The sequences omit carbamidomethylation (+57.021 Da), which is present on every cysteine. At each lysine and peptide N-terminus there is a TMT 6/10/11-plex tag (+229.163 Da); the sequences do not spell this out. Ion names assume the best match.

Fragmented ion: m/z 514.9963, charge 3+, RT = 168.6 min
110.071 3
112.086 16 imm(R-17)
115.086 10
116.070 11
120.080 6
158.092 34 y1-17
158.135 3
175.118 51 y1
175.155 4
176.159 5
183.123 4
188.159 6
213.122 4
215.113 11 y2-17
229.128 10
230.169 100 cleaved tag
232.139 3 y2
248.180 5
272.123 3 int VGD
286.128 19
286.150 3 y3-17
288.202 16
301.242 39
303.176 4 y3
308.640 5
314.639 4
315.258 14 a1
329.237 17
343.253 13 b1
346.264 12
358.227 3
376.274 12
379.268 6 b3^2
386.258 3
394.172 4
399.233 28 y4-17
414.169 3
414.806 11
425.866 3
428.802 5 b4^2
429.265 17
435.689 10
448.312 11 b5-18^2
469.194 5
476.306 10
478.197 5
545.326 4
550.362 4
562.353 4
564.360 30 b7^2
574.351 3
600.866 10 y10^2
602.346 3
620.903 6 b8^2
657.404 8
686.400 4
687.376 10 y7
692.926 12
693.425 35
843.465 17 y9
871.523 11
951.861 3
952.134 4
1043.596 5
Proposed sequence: IKGVGDVLAGR
Reliability: near certain, 99%
Mods: only the fixed ones
Elemental formula: C63[13C]8H125N17[15N]2O18
Share of listed intensity explained: 50%
Bond coverage: 8 of 10
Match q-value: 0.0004
Observed mass: 1541.967 Da
Residues whose order the peaks leave open: G5-V7

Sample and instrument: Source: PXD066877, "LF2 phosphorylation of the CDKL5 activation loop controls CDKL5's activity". The sample material stems from Chlamydomonas reinhardtii. Sample conditions: method: TMT 6-plex, Q Exactive Plus. Protein digestion was performed with trypsin. The spectra were recorded with HCD fragmentation.